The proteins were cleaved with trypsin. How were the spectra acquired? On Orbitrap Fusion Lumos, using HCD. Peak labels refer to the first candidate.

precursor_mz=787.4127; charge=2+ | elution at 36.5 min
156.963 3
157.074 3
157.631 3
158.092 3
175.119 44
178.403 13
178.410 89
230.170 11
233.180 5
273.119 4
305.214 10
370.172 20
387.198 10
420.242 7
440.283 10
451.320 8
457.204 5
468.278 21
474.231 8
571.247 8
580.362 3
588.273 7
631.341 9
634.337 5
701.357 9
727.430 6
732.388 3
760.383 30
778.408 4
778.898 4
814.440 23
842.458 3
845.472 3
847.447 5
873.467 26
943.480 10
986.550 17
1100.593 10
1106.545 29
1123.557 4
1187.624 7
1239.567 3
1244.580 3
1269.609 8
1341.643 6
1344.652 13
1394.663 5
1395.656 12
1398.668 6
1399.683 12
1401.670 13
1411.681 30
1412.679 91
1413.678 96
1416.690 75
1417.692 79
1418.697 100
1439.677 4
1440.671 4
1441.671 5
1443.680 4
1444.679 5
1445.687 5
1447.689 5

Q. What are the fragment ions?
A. 175.119 [y1 +R], 387.198 [y3 +PD], 474.231 [y4 +S], 588.273 [y5 +N], 701.357 [y6 +L], 814.440 [y7 +I], 943.480 [y8 +E], 1106.545 [y9 +Y], 468.278 [b1 +[+304.2071]-Y], 631.341 [b2 +Y], 760.383 [b3 +E], 873.467 [b4 +I], 986.550 [b5 +L], 1100.593 [b6 +N], 1187.624 [b7 +S], 158.092 [y1-NH3], 273.119 [y2-NH3], 370.172 [y3-NH3], 457.204 [y4-NH3], 571.247 [y5-NH3], 440.283 [a1], 732.388 [a3], 845.472 [a4], 778.408 [prec-H2O^2], 778.898 [prec-NH3^2], 305.214 [whole tag]

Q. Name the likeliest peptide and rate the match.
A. [+304.2071]-YYEILNSPDR
Assignment confidence: firm, 99%

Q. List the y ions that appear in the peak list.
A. y1, y3, y4, y5, y6, y7, y8 and y9.

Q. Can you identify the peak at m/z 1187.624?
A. Ion b7 is the peak at m/z 1187.624: the first 7 residues (YYEILNS), charge 1+.

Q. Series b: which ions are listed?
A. b1, b2, b3, b4, b5, b6 and b7.

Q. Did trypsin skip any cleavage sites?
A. Missed sites: 0.